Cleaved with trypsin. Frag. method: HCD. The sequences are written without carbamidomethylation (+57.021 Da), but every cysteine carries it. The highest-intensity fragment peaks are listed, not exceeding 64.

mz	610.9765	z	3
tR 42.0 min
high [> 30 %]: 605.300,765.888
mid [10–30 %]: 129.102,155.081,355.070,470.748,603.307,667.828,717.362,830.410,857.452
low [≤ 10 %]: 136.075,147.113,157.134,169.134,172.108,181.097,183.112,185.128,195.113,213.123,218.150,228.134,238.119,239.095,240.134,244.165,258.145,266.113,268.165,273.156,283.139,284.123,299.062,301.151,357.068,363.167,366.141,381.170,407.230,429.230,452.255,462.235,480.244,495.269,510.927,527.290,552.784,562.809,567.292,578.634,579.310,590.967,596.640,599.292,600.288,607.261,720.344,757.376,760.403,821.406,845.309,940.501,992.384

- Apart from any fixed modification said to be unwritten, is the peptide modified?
  Yes. Modification(s): carbamylation on the N-terminus.

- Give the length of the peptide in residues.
  Its length is 15 residues.

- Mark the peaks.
  765.888  y(13)^2+
605.300  precursor-NH3^3+
830.410  y(14)^2+
667.828  y(11)^2+
717.362  y(12)^2+
603.307  y(10)^2+
301.151  b(2)
284.123  b(2)-NH3
510.927  y(13)^3+
240.134  b(4)-H2O^2+
607.261  y(5)
821.406  y(14)-H2O^2+
283.139  b(2)-H2O
495.269  y(8)^2+
172.108  b(1)
757.376  y(13)-NH3^2+
720.344  y(6)
552.784  y(9)^2+
273.156  a(2)
480.244  b(4)-NH3

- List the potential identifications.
  [Carbamyl]-KEPVETDRIISQCGR (0.99)